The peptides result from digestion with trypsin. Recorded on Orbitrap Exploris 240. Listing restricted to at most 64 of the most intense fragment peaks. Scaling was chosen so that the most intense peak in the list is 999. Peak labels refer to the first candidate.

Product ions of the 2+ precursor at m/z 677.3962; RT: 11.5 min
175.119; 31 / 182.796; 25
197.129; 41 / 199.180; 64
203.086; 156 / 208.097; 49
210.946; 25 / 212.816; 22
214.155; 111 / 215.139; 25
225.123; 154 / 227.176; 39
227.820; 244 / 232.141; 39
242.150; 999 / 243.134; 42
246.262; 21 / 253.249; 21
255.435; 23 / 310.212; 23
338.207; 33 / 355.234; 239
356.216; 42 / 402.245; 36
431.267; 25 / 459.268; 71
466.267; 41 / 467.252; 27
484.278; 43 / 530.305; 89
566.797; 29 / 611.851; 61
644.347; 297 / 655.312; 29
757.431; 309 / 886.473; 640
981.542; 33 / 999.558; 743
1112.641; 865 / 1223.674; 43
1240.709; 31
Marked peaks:
ion	m/z
y1	175.119
II-CO internal	199.180
a2	214.155
IE-CO internal	215.139
b2-NH3	225.123
II internal	227.176
y2	232.141
b2	242.150
IE internal	243.134
b3-NH3	338.207
b3	355.234
IIE internal	356.216
y4	402.245
y5	459.268
QIIE internal	484.278
y6	530.305
y12-H2O^2+	611.851
y7	644.347
y8	757.431
y9	886.473
y10-H2O	981.542
y10	999.558
y11	1112.641
y12-NH3	1223.674
y12	1240.709
Top candidate: IQIIEINAGGIGR (firm)
Monoisotopic mass: 1352.7776 Da | Share of listed intensity explained: 86% | Neutral mass: 1352.778 Da